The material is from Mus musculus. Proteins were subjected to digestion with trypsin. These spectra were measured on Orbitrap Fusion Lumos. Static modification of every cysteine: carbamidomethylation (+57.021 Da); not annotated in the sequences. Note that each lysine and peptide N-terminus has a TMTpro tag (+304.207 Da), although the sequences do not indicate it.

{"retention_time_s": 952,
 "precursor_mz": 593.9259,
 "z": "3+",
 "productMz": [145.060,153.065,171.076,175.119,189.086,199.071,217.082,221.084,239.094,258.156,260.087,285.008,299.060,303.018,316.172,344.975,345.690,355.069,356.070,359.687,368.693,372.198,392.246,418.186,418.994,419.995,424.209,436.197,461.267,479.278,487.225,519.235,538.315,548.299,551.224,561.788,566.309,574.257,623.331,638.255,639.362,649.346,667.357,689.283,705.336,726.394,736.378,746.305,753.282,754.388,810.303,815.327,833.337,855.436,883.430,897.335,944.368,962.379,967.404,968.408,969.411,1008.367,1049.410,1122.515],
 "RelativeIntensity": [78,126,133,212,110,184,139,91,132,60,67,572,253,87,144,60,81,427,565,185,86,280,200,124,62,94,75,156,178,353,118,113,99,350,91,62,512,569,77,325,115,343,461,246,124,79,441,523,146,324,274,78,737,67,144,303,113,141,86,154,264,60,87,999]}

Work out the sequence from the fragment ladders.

With a charge of 3+, the precursor at m/z 593.9259 amounts to 1778.756 Da as a neutral molecule.

y series, read from the C-terminus, beginning at water plus a proton (19.018):
y1 175.119: +156.101 = R
y3 436.197: +261.078 = perhaps C(+57.02) + T, or M(+15.99) + N (order unknown)
y4 551.224: +115.027 = D
y5 638.255: +87.031 = S
y6 753.282: +115.027 = D
y7 810.303: +57.021 = G
y8 897.335: +87.032 = S
Whole peptide (MH+) minus the last y ion: 882.43 = a gap of unknown composition

b-ion ladder, read starting at the N-terminus, from a single proton (1.007):
b1 392.246: +391.239 = S with the terminal +304.21
b2 479.278: +87.032 = S
b3 566.309: +87.031 = S
b4 667.357: +101.048 = T
b5 754.388: +87.031 = S
b6 883.430: +129.042 = E

The steps fix SSSTSESGDSD(261.078 Da)R, where a mass stands for residues that they leave open.

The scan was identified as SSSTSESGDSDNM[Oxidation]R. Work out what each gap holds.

The gap of 261.078 is NM[Oxidation], calculated 261.078.
Whole peptide: calculated 1778.755 Da, measured 1778.756.

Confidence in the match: 99%
Peak assignments: 833.337 -> y8-64, 574.257 -> y5-64, 746.305 -> y7-64, 566.309 -> b3, 667.357 -> b4, 736.378 -> b5-18, 479.278 -> b2, 548.299 -> b3-18, 649.346 -> b4-18, 638.255 -> y5, 754.388 -> b5, 897.335 -> y8, 372.198 -> y3-64, 810.303 -> y7, 689.283 -> y6-64, 175.119 -> y1, 392.246 -> b1, 461.267 -> b2-18, 436.197 -> y3, 753.282 -> y6, 883.430 -> b6, 962.379 -> y9-64, 153.065 -> y2-17(2+), 418.186 -> y3-18, 487.225 -> y4-64, 639.362 -> a4, 538.315 -> a3, 551.224 -> y4, 1049.410 -> y10-64, 726.394 -> a5, 260.087 -> internal-SGD, 855.436 -> a6, 258.156 -> y2-64, 1008.367 -> y9-18